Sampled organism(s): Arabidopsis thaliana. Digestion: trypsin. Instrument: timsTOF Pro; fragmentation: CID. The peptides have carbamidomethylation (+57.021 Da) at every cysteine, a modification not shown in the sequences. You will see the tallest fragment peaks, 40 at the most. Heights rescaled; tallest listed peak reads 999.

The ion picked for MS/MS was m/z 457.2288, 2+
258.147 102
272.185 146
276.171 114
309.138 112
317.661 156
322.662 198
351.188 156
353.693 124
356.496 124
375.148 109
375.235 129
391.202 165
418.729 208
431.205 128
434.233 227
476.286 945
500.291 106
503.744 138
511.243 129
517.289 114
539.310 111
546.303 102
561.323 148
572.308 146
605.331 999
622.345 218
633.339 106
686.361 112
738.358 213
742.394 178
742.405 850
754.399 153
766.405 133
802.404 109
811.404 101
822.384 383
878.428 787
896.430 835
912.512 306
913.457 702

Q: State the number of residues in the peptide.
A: Peptide length = 8 residues.

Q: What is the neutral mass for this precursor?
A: 912.443 Da = 2 × (m/z − 1.00728).

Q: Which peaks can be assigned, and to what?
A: 605.331 y5; 476.286 y4; 913.457 precursor; 742.394 y6; 375.235 y3; 276.171 y2; 309.138 b3

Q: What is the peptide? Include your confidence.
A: GNHETVTR (0.99)